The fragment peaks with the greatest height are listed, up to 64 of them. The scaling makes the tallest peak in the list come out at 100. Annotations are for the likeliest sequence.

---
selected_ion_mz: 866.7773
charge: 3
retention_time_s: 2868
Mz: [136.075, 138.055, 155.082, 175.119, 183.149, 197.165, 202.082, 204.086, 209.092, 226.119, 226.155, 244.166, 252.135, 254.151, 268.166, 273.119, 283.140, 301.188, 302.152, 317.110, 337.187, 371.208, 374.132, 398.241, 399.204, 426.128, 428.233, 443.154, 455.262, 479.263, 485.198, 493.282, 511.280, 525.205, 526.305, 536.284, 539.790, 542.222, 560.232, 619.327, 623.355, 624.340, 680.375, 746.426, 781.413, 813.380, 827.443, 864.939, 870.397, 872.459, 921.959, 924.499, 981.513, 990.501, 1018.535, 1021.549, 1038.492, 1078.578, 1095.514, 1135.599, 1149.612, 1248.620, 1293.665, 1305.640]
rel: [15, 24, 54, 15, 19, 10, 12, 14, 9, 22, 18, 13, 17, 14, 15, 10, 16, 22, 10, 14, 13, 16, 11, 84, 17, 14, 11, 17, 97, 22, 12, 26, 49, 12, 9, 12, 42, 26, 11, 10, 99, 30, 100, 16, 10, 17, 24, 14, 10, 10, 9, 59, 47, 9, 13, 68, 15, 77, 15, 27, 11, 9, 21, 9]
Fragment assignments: 244.17 (y2+ +PK), 301.19 (y3+ +G), 398.24 (y4+ +P), 526.31 (y6+ +GA), 623.36 (y7+ +P), 827.44 (y9+ +GF), 924.50 (y10+ +P), 1021.55 (y11+ +P), 511.28 (y11++), 1078.58 (y12+ +G), 539.79 (y12++), 1149.61 (y13+ +A), 1293.67 (y15+ +GS), 202.08 (b2+ +[Carbamidomethyl]-GS), 317.11 (b3+ +D), 374.13 (b4+ +G), 560.23 (b6+ +SV), 813.38 (b9+ +GPV), 870.40 (b10+ +G), 1038.49 (b12+ +PA), 1095.51 (b13+ +G), 1305.64 (b15+ +PI), 226.16 (y2-H2O+), 443.15 (b5-H2O+), 542.22 (b6-H2O+), 155.08 (internal-GP), 226.12 (internal-GPA), 252.14 (internal-GPP), 254.15 (internal-VGP), 268.17 (internal-GPI), 273.12 (internal-GSAG), 283.14 (internal-GPAG), 302.15 (internal-PGF), 399.20 (internal-PPGF), 479.26 (internal-PVGPAG), 493.28 (internal-PAGPIG)
Ranked matches:
- [Carbamidomethyl]-GSDGSVGPVGPAGPIGSAGPPGFPGAPGPK, 0.60
- GSD[Carbamidomethyl]GSVGPVGPAGPIGSAGPPGFPGAPGPK, 0.05
- none of these, 0.35
Measured neutral mass: 2597.310 Da

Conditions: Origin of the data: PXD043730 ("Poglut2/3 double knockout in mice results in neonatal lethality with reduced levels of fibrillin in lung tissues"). Sampled organism(s): Mus musculus. The proteins underwent trypsin digestion. Instrument = Q Exactive; fragmentation = HCD.